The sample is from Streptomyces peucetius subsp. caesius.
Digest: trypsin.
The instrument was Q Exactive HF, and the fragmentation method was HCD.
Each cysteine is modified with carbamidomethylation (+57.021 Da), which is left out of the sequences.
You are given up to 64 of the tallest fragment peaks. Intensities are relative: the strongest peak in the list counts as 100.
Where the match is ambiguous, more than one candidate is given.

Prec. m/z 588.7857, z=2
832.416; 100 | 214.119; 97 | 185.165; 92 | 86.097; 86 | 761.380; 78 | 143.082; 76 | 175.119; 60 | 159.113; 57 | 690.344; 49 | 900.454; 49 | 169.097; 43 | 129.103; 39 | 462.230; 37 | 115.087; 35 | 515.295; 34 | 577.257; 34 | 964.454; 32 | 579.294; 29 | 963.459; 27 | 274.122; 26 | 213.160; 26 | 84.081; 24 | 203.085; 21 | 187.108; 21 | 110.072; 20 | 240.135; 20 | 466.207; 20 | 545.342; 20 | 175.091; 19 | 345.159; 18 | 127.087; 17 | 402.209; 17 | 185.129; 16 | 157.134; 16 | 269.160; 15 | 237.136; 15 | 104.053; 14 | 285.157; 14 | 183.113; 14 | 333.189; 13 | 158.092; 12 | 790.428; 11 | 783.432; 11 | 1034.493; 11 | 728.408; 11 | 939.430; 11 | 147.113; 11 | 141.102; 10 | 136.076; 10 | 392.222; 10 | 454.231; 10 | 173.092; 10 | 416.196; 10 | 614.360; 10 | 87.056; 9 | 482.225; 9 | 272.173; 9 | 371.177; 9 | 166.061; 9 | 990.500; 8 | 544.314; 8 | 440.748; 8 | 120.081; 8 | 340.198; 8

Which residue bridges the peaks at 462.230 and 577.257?
A difference of 115.027 is observed; it matches aspartate (D), residue mass 115.027.

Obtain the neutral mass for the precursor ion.
First m/z − 1.00728, then × 2: 1175.557 Da.

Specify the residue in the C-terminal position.
Residue: arginine (R).

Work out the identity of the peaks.
86.097 [imm L/I] | 104.053 [imm M] | 115.087 [a2] | 143.082 [b2] | 157.134 [internal AL-CO] | 158.092 [y1-NH3] | 175.091 [internal AM-CO] | 175.119 [y1] | 185.129 [internal AL] | 203.085 [internal AM] | 214.119 [b3] | 274.122 [internal AAM] | 333.189 [y3] | 345.159 [b4] | 416.196 [b5] | 462.230 [y4] | 577.257 [y5] | 690.344 [y6] | 761.380 [y7] | 832.416 [y8] | 963.459 [y9] | 964.454 [y9 13C] | 1034.493 [y10]

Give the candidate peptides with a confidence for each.
AAAMAALDEASR, 90%

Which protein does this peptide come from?
SPFH domain-containing protein (OGH68_19890, A0ABY6I940), residues 515 to 526.

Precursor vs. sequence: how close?
Expected m/z 588.7875; deviation -3.1 ppm.